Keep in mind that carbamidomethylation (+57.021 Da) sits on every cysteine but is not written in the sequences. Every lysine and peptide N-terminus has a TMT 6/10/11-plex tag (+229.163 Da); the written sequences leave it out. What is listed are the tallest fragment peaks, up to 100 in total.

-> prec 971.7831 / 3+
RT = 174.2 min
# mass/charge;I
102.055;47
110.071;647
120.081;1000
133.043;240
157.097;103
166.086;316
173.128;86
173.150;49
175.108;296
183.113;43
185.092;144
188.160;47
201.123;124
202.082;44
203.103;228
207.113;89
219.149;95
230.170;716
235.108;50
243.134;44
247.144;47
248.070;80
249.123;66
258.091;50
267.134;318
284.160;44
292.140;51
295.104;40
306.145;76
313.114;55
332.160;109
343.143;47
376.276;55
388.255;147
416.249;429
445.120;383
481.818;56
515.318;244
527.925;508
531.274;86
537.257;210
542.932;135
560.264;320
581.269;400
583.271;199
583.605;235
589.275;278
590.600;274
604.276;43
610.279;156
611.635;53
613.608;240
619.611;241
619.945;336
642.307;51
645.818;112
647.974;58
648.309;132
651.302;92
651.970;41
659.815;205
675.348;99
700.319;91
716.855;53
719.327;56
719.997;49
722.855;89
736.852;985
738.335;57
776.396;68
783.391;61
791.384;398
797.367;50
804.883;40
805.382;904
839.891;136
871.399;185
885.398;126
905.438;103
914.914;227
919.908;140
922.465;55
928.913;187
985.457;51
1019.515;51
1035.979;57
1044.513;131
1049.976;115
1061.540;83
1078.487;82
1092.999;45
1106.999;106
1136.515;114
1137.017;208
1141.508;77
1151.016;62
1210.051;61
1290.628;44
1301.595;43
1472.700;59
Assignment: WVCTERPCPGHCSLEGGSFVTTF
Confidence in the match: 99%
Theoretical neutral mass: 2912.3247 Da | Cleavages seen: 17 of 22 | Organism: Homo sapiens | Specificity: one end was not made by the enzyme | Order taken from the database: P7-C8, P9-G10, S18-T21
Interpreted peaks: Imm-F 120.081, b10++ 736.852, b11++ 805.382, whole tag 230.170, Imm-H 110.071, b1 416.249, y2 267.134, y1 166.086, int(TT-CO) 175.108, b2 515.318, Imm-C(cam) 133.043, int(TT) 203.103, b8++ 659.815, b13++ 928.913, a1 388.255, int(TT-H2O) 185.092, b13-H2O++ 919.908, b6-NH3 1044.513, b12++ 885.398, int(SL) 201.123, b15++ 1049.976, b17++ 1106.999, b5 905.438, b3 675.348, int(FV-CO) 219.149, b8-NH3++ 651.302, int(SF-CO) 207.113, int(SL-CO) 173.128, b6++ 531.274, b6 1061.540, b16++ 1078.487, int(CS) 248.070, b18-H2O++ 1141.508, b4 776.396, y2-H2O 249.123, b10 1472.700, int(PGH) 292.140, b14++ 985.457, int(SF) 235.108, int(PC) 258.091, int(FV) 247.144, Imm-E 102.055, int(LE) 243.134, int(GGS) 202.082, b8-NH3 1301.595, int(SL-H2O) 183.113

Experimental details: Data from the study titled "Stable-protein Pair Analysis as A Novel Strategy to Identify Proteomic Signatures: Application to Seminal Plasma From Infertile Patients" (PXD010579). Species of origin: Homo sapiens. The proteins had been digested by trypsin. Fragmentation was carried out by HCD, with LTQ Orbitrap Velos as the instrument.